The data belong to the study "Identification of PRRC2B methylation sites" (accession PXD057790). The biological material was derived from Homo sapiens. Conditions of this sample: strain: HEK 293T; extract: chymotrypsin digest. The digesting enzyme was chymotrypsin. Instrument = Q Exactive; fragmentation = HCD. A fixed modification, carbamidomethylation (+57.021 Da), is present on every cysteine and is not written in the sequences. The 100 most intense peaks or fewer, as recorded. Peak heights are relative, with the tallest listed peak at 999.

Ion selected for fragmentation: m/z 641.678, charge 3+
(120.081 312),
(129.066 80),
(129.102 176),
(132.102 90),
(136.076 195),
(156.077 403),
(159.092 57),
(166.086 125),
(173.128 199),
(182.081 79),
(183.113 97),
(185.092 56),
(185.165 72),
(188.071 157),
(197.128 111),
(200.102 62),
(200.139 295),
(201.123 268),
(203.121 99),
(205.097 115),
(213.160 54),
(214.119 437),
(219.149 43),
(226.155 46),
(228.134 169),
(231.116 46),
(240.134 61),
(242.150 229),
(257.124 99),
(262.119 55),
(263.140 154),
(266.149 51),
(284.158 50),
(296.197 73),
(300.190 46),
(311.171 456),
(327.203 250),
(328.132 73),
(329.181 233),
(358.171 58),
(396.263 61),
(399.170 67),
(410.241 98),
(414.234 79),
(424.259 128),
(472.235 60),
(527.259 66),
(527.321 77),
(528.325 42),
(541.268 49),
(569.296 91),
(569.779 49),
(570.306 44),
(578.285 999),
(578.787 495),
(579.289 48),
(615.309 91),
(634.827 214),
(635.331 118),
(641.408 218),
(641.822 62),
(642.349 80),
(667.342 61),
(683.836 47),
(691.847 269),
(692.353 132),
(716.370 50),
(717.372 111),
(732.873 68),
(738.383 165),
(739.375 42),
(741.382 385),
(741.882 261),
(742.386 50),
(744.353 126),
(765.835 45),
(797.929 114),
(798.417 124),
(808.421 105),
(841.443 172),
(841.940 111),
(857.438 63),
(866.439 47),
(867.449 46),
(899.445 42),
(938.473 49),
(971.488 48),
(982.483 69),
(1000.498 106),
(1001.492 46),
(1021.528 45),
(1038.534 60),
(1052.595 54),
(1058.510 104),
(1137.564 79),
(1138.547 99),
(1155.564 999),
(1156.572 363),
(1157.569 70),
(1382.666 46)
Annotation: 156.077 -> y1 +H, 257.124 -> y2 +T, 358.171 -> y3 +T, 615.309 -> y5 +KE, 744.353 -> y6 +E, 857.438 -> y7 +L, 971.488 -> y8 +N, 1058.510 -> y9 +S, 1155.564 -> y10 +P, 578.285 -> y10^2+, 634.827 -> y11^2+ +L, 691.847 -> y12^2+ +N, 741.382 -> y13^2+ +V, 797.929 -> y14^2+ +I, 841.443 -> y15^2+ +S, 129.066 -> b2 +GA, 242.150 -> b3 +L, 329.181 -> b4 +S, 1137.564 -> y10-H2O, 1138.547 -> y10-NH3, 732.873 -> y13-NH3^2+, 311.171 -> b4-H2O, 424.259 -> b5-H2O, 173.128 -> int LS-CO, 183.113 -> int LS-H2O, 185.092 -> int PS, 185.165 -> int IV-CO, 200.139 -> int NL-CO, 201.123 -> int LS, 213.160 -> int IV, 214.119 -> int VN, 228.134 -> int NL, 300.190 -> int SIV, 327.203 -> int IVN, 414.234 -> int SIVN, 578.787 -> y10^2+ iso1, 579.289 -> y10^2+ iso2, 635.331 -> y11^2+ iso1, 692.353 -> y12^2+ iso1, 741.882 -> y13^2+ iso1, 742.386 -> y13^2+ iso2, 841.940 -> y15^2+ iso1, 1156.572 -> y10 iso1, 1157.569 -> y10 iso2
Call: GALSIVNLPSNLEKETTH (very strong, 99%)
Backbone bonds with an ion: 15 of 17; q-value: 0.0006; Source protein: ATP-binding cassette sub-family E member 1 (ABCE1, P61221); Neutral mass: 1922.012 Da; Residues whose order the peaks leave open: G1-A2, K14-E15